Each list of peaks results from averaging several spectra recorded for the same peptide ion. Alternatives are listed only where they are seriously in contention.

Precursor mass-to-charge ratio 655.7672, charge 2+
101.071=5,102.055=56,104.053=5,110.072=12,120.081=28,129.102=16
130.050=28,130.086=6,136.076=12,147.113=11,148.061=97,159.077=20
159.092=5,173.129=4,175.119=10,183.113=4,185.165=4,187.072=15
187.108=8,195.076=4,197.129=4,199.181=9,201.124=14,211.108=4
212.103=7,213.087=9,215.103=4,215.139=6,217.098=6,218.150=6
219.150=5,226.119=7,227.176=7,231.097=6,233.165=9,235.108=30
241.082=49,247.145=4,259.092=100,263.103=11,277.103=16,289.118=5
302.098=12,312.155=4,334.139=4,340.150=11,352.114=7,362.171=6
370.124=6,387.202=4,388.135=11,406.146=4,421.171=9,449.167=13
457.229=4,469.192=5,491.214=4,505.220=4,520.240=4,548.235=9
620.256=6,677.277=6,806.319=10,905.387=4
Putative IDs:
  DAN[+0.9840]FVEEVEEE: confident, 99%
Modified residues: deamidation on N3
Molecular formula: C55H79N11O26
Theoretical neutral mass: 1309.5198 Da
Intensity explained: 63%
Backbone bonds with an ion: 9 of 10
Order taken from the database: D1-A2
Interpreted peaks:
101.071=5 = unknown,102.055=56 = imm E,104.053=5 = unknown,110.072=12 = unknown,120.081=28 = imm F,129.102=16 = unknown
130.050=28 = y1-H2O+,130.086=6 = unknown,136.076=12 = unknown,147.113=11 = unknown,148.061=97 = y1+,159.077=20 = a2+
159.092=5 = unknown,173.129=4 = unknown,175.119=10 = unknown,183.113=4 = unknown,185.165=4 = unknown,187.072=15 = b2+
187.108=8 = unknown,195.076=4 = unknown,197.129=4 = unknown,199.181=9 = unknown,201.124=14 = unknown,211.108=4 = unknown
212.103=7 = unknown,213.087=9 = unknown,215.103=4 = unknown,215.139=6 = unknown,217.098=6 = unknown,218.150=6 = unknown
219.150=5 = internal-FV-CO,226.119=7 = unknown,227.176=7 = unknown,231.097=6 = unknown,233.165=9 = unknown,235.108=30 = internal-N[+0.9840]F-CO
241.082=49 = unknown,247.145=4 = internal-FV,259.092=100 = y2-H2O+,263.103=11 = internal-N[+0.9840]F,277.103=16 = y2+,289.118=5 = unknown
302.098=12 = b3+,312.155=4 = unknown,334.139=4 = internal-AN[+0.9840]F,340.150=11 = unknown,352.114=7 = unknown,362.171=6 = internal-N[+0.9840]FV
370.124=6 = unknown,387.202=4 = unknown,388.135=11 = y3-H2O+,406.146=4 = y3+,421.171=9 = a4+,449.167=13 = b4+
457.229=4 = internal-VEEV,469.192=5 = unknown,491.214=4 = internal-N[+0.9840]FVE,505.220=4 = unknown,520.240=4 = a5+,548.235=9 = b5+
620.256=6 = unknown,677.277=6 = b6+,806.319=10 = b7+,905.387=4 = b8+

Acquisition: Taxonomy: Escherichia coli. Ion dissociation was performed by HCD.